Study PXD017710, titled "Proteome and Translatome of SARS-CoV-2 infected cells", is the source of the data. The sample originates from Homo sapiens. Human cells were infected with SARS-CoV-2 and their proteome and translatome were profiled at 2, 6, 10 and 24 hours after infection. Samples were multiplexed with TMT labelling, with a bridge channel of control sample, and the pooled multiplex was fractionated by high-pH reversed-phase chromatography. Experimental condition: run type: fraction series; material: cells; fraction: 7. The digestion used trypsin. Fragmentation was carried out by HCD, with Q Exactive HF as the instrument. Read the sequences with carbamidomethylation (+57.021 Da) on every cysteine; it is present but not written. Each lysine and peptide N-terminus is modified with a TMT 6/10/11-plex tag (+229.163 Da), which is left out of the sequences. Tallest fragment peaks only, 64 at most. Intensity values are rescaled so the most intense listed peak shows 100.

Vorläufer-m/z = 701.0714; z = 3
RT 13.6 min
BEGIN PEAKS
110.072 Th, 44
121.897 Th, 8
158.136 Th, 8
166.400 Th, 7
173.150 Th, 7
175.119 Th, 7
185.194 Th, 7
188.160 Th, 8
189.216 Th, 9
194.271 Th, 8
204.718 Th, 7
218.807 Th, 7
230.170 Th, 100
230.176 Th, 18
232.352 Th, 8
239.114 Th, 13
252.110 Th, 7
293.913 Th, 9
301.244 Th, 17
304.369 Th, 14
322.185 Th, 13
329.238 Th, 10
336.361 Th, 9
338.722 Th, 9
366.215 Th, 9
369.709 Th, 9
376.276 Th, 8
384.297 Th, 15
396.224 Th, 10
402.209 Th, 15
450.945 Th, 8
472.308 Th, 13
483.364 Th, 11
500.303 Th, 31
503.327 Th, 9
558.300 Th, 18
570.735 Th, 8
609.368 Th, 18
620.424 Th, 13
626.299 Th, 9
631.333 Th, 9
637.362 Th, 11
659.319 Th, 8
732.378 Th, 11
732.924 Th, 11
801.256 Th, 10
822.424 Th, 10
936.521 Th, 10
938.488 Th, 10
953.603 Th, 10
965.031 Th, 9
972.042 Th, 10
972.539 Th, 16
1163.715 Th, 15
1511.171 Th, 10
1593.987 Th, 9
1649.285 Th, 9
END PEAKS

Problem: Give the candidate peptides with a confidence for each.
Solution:
#1 VGNHTAEGTGTNKK | 99%

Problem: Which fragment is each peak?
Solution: 230.170 [cleaved tag], 110.072 [H immonium], 500.303 [b(3)], 609.368 [a(4)], 301.244 [a(1)], 1163.715 [y(7)], 472.308 [a(3)], 637.362 [b(4)], 732.924 [y(10)^2], 396.224 [b(6)-H2O^2], 938.488 [b(7)], 329.238 [b(1)], 503.327 [y(5)^2], 369.709 [b(5)^2], 376.276 [y(1)]